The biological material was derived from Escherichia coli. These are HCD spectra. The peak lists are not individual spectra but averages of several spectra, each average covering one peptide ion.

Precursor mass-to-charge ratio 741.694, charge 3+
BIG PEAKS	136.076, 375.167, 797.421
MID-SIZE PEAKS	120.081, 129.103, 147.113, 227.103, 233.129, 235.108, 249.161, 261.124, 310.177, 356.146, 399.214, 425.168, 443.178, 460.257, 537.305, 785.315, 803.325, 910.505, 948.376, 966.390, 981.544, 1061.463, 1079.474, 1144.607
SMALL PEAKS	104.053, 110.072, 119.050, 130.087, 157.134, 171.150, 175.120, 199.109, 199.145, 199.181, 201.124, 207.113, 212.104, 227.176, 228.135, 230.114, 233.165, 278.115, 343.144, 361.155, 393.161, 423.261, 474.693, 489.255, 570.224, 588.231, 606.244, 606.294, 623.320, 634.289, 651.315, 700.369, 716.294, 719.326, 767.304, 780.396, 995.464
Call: QTMPEESYLYALPYNLYK
Probability correct: 99%
Formula: C104H151N21O31S
Calculated monoisotopic mass: 2222.0606 Da
Explained intensity: 82%
Cleavages seen: 14 of 17
Source protein: Acetate kinase (ackA, P0A6A3)
Organism: Escherichia coli
Annotated peaks: 136.076 Y immonium | 797.421 y6 | 375.167 internal-PYN | 356.146 internal-PEE | 910.505 y7 | 785.315 b7-18 | 981.544 y8 | 399.214 y6^2 | 227.103 internal-PE | 1144.607 y9 | 966.390 b8 | 948.376 b8-18 | 537.305 y4 | 235.108 internal-YA | 1061.463 b9-18 | 261.124 internal-PY | 1079.474 b9 | 310.177 y2 | 803.325 b7 | 233.129 internal-PY-28 | 129.103 y1-18 | 443.178 internal-PEES | 147.113 y1 | 700.369 y5 | 651.315 internal-PYNLY | 207.113 internal-YA-28 | 230.114 b2 | 423.261 y3 | 719.326 internal-PEESYL | 104.053 M immonium | 212.104 b2-18 | 780.396 y6-17 | 343.144 b3-18 | 228.135 internal-NL | 606.244 internal-PEESY | 130.087 y1-17 | 716.294 b6 | 278.115 internal-YN | 199.109 internal-PE-28 | 361.155 b3 | 570.224 b5-17